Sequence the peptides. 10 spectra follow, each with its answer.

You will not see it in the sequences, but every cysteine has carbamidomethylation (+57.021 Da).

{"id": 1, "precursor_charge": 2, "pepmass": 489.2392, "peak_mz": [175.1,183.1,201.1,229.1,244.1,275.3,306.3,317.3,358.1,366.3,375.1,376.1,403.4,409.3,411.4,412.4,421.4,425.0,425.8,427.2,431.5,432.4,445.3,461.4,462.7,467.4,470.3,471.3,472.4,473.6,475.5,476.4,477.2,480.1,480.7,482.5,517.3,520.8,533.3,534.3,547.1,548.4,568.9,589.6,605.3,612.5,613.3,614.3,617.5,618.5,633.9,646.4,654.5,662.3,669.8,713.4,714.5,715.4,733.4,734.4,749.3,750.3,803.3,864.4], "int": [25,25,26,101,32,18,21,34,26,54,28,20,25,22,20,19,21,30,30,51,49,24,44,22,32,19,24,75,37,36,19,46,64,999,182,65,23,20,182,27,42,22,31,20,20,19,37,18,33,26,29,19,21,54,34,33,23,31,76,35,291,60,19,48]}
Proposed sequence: IDSEGGLMR
ID confidence: firm, 99%
Lower-ranked matches: none close
Matched intensity: 53%
Residues whose order the peaks leave open: G5-L7
Assignments: 480.1 = parent-H2O^2, 749.3 = y7, 533.3 = y5, 229.1 = b2, 750.3 = y7 isotope, 662.3 = y6, 427.2 = b4-H2O, 864.4 = y8, 445.3 = b4, 534.3 = y5 isotope, 201.1 = a2, 175.1 = y1, 306.3 = y2, 803.3 = b8

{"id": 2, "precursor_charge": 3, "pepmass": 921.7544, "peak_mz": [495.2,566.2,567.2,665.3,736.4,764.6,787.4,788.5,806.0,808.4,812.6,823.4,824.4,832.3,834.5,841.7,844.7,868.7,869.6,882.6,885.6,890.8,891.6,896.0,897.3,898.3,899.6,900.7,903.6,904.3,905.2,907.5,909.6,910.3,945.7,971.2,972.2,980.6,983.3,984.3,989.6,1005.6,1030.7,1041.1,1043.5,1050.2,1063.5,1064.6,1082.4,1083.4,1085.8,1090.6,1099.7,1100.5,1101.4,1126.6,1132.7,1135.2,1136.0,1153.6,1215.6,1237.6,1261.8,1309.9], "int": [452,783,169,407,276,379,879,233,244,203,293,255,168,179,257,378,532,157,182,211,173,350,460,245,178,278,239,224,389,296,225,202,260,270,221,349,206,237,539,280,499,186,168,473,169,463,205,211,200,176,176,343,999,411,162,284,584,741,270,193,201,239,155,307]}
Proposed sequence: IITVEDHYPEGGLGEAVCSAVACCR
ID confidence: good, 90%
Lower-ranked matches: none close
Matched intensity: 37%
Residues whose order the peaks leave open: I1-H7, Y8-E15, C23-R25
Assignments: 1099.7 = b21^2, 566.2 = y4, 1135.2 = b22^2, 983.3 = y8, 1050.2 = b20^2, 495.2 = y3, 665.3 = y5, 841.7 = b16^2, 890.8 = b17^2, 971.2 = b18^2, 984.3 = y8 isotope, 736.4 = y6, 823.4 = y7, 806.0 = b15^2, 808.4 = b7, 1082.4 = y9, 1005.6 = b19-H2O^2, 567.2 = y4 isotope, 824.4 = y7 isotope

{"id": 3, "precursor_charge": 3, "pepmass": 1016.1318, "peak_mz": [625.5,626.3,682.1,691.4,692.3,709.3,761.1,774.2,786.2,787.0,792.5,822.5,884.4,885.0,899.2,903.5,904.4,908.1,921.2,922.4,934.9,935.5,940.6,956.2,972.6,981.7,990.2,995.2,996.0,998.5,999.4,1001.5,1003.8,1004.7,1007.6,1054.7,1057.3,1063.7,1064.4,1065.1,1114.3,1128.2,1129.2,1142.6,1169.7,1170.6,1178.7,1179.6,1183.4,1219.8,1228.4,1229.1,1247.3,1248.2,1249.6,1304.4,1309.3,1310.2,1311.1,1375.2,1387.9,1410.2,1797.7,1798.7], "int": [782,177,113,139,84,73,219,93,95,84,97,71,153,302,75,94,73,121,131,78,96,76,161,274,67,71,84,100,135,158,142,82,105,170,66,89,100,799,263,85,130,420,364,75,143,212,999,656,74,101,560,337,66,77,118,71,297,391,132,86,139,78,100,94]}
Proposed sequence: DIAEYVTESQNYLSALPENCKCENAK
ID confidence: good, 90%
Lower-ranked matches: none close
Matched intensity: 45%
Residues whose order the peaks leave open: D1-Y5, S9-Q10, N11-L13, S14-A15, P17-K26
Assignments: 1178.7 = y20^2, 1063.7 = y18^2, 625.5 = y10^2, 1228.4 = y21^2, 1128.2 = y19^2, 956.2 = y16^2, 761.1 = y13^2, 1169.7 = y20-H2O^2, 691.4 = b6, 1249.6 = y10, 682.1 = y11^2, 1003.8 = b18-H2O^2, 1797.7 = b16, 792.5 = b7, 786.2 = y20^3, 1798.7 = b16 isotope, 903.5 = b8-H2O, 1054.7 = y18-H2O^2, 709.3 = y18^3

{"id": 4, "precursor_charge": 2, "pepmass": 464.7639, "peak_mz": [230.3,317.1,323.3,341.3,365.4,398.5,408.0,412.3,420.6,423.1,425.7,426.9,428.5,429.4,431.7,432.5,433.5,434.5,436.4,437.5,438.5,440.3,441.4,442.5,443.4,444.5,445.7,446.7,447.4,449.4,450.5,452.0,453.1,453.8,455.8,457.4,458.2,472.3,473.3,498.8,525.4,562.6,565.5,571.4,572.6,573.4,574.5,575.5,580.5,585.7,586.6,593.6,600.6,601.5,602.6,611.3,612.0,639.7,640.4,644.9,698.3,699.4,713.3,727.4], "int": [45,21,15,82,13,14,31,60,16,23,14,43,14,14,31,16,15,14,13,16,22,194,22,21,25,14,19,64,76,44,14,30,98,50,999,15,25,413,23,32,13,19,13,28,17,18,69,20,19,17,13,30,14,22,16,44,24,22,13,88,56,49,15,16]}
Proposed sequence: QTQVPVTR
ID confidence: good, 85%
Lower-ranked matches: none of these (speculative, 15%)
Matched intensity: 54%
Residues whose order the peaks leave open: Q1-T2, P5-R8
Assignments: 455.8 = parent-H2O^2, 472.3 = y4, 440.3 = b4-NH3, 341.3 = b3-NH3 or y6-H2O^2, 230.3 = b2, 571.4 = y5, 473.3 = y4 isotope, 441.4 = b4-NH3 isotope

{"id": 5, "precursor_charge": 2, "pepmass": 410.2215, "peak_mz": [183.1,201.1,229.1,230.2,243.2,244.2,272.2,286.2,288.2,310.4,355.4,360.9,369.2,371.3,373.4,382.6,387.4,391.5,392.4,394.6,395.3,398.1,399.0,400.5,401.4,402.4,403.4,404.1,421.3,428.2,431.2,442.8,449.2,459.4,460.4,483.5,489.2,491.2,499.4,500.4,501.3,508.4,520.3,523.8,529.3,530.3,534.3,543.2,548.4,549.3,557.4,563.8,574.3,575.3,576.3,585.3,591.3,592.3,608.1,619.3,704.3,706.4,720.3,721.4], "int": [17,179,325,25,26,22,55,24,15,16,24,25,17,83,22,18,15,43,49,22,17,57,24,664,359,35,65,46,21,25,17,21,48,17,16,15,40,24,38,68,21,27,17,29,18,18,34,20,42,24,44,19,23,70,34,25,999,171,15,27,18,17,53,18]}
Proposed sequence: VEGYVPR
ID confidence: firm, 99%
Lower-ranked matches: none close
Matched intensity: 45%
Residues whose order the peaks leave open: P6-R7
Assignments: 591.3 = y5, 229.1 = b2, 201.1 = a2, 592.3 = y5 isotope, 371.3 = y3, 272.2 = y2, 720.3 = y6, 449.2 = b4, 534.3 = y4, 286.2 = b3, 574.3 = y5-NH3, 721.4 = y6 isotope

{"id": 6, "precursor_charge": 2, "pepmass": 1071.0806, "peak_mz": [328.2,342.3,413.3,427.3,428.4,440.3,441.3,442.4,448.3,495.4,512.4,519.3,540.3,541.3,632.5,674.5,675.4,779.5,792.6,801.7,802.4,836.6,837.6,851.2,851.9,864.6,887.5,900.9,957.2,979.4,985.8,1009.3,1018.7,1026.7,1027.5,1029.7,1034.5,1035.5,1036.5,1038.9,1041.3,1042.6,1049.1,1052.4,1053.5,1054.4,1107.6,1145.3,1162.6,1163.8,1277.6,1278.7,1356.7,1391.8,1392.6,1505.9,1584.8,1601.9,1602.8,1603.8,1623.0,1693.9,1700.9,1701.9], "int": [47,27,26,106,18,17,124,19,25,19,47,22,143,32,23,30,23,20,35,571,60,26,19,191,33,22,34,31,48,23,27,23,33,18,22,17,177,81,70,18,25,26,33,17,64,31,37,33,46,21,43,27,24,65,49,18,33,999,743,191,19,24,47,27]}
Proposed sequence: LDIVVPINDQPTGFLASDVK
ID confidence: firm, 99%
Lower-ranked matches: none close
Matched intensity: 76%
Residues whose order the peaks leave open: L1-D2, P6-I7, P11-G13, S17-K20
Assignments: 1601.9 = y15, 1602.8 = y15 isotope, 801.7 = y15^2, 851.2 = y16^2, 1034.5 = y10, 540.3 = b5, 441.3 = b4, 1035.5 = y10 isotope, 1391.8 = y13, 1392.6 = y13 isotope, 957.2 = y18^2, 512.4 = a5, 1700.9 = y16, 1162.6 = y11, 1277.6 = y12, 1107.6 = b10, 1584.8 = y15-NH3, 541.3 = b5 isotope, 1701.9 = y16 isotope, 342.3 = b3, 1278.7 = y12 isotope, 413.3 = a4, 448.3 = y4, 1693.9 = b16, 632.5 = y6, 979.4 = b9, 864.6 = b8, 519.3 = y5, 1163.8 = y11 isotope, 779.5 = y7, 442.4 = b4 isotope

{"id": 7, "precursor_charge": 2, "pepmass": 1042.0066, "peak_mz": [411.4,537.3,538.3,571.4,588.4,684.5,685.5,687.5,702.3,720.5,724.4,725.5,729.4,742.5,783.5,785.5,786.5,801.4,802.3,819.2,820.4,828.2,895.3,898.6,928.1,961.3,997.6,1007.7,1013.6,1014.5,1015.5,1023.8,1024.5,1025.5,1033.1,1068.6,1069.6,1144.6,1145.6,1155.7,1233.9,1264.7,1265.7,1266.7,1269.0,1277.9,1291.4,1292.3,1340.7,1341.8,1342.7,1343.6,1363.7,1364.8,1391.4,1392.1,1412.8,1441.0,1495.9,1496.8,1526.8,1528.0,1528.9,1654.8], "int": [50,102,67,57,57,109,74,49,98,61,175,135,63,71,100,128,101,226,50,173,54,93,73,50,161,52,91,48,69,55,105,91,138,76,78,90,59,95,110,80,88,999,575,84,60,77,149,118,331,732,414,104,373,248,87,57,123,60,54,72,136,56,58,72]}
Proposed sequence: TSEESSVVPVAFYVYYSR
ID confidence: good, 90%
Lower-ranked matches: none close
Matched intensity: 40%
Residues whose order the peaks leave open: T1-V7, P9-V10, F12-Y13, Y15-R18
Assignments: 1264.7 = y10, 1265.7 = y10 isotope, 1363.7 = y11, 1364.8 = y11 isotope, 801.4 = b8-H2O, 819.2 = b8 or y14^2, 1015.5 = b10, 702.3 = b7-H2O, 997.6 = y7, 1068.6 = y8, 1033.1 = parent-H2O^2, 720.5 = b7, 1069.6 = y8 isotope, 571.4 = y4-NH3, 588.4 = y4, 1495.9 = b14, 802.3 = b8-H2O isotope, 898.6 = b9-H2O, 687.5 = y5

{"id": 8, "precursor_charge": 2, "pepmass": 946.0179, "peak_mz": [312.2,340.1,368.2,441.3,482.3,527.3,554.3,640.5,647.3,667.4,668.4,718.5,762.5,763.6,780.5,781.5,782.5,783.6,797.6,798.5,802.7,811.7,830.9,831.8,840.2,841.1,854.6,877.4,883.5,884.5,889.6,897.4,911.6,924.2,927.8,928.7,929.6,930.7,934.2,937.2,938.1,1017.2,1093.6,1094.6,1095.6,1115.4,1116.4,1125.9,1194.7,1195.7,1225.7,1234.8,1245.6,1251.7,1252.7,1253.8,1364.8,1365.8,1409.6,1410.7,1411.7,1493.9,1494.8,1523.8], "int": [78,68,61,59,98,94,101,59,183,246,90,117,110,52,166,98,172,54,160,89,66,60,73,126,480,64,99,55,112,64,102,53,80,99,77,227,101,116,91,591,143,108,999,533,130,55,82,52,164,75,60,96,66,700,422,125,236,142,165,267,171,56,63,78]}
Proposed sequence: IVGQEIGTPLTDILEHR
ID confidence: firm, 99%
Lower-ranked matches: none close
Matched intensity: 61%
Residues whose order the peaks leave open: P9-L10, H16-R17
Assignments: 1093.6 = y9, 1251.7 = y11, 937.2 = parent-H2O^2, 1094.6 = y9 isotope, 840.2 = y15^2, 1252.7 = y11 isotope, 667.4 = y5, 1364.8 = y12, 782.5 = y6, 780.5 = b8-H2O, 1194.7 = y10, 1365.8 = y12 isotope, 883.5 = y7, 889.6 = y16^2, 554.3 = y4, 1234.8 = y11-NH3, 527.3 = b5, 668.4 = y5 isotope, 312.2 = y2, 1195.7 = y10 isotope, 884.5 = y7 isotope, 1494.8 = y13 isotope, 811.7 = y14^2, 441.3 = y3, 640.5 = b6, 1493.9 = y13, 783.6 = y6 isotope

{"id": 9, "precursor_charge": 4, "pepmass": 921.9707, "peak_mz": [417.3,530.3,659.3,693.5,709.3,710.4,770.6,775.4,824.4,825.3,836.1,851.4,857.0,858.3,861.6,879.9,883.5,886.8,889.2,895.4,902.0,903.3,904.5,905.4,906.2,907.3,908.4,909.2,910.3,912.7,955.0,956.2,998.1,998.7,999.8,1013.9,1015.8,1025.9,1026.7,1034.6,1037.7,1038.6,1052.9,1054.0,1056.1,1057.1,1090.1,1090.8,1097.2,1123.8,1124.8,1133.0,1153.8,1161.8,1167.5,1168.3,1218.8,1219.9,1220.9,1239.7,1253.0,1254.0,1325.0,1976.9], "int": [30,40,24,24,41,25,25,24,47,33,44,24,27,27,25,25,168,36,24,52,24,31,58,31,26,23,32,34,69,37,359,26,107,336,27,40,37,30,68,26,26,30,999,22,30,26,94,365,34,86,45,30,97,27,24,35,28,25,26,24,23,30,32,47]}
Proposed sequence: GMEVIYMVDPIDEYAVQQLKEYDGKPLVNVTK
ID confidence: good, 90%
Lower-ranked matches: none close
Matched intensity: 45%
Residues whose order the peaks leave open: G1-V4, V8-D9, P10-D12, A15-K25, P26-K32
Assignments: 1052.9 = y27^3, 955.0 = y25^3, 883.5 = y23^3, 998.1 = y26^3, 904.5 = b16-H2O^2, 824.4 = b7, 530.3 = b5, 1015.8 = y18^2, 1097.2 = y19^2, 1038.6 = b9, 417.3 = b4, 1161.8 = y20^2, 770.6 = y7, 693.5 = b6

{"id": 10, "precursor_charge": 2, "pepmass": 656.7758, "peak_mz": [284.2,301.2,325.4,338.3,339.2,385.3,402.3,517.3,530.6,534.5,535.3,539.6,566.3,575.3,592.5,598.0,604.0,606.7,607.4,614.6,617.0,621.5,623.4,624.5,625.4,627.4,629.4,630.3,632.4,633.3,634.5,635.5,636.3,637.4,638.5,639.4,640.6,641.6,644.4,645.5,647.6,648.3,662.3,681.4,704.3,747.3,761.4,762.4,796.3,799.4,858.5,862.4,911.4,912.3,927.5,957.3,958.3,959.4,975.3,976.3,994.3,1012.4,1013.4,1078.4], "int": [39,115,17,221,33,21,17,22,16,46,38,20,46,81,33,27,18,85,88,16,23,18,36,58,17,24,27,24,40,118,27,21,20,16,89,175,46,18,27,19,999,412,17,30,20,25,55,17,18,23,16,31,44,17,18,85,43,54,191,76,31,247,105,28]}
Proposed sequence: YHTDDDIDYR
ID confidence: firm, 99%
Lower-ranked matches: none close
Matched intensity: 54%
Residues whose order the peaks leave open: I7-D8, Y9-R10
Assignments: 647.6 = parent-H2O^2, 1012.4 = y8, 338.3 = y2, 975.3 = b8, 301.2 = b2, 1013.4 = y8 isotope, 957.3 = b8-H2O, 575.3 = y9^2, 976.3 = b8 isotope, 566.3 = y4, 911.4 = y7, 958.3 = b8-H2O isotope, 632.4 = b5, 994.3 = y8-H2O, 681.4 = y5, 747.3 = b6, 517.3 = b4, 912.3 = y7 isotope

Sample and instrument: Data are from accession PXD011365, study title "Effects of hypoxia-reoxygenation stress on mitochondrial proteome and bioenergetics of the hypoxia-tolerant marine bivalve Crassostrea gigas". The sample is from Magallana gigas. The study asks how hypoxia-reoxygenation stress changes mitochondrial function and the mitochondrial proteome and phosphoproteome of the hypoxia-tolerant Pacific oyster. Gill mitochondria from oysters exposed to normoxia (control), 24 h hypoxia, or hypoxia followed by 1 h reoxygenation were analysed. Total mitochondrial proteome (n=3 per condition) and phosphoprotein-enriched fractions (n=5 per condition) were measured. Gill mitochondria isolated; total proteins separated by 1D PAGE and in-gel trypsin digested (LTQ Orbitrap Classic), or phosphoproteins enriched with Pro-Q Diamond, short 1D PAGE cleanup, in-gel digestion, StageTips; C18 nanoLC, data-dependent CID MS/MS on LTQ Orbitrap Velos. Protein digestion was performed with trypsin. Fragment masses are of low resolution, good to about 0.5 m/z.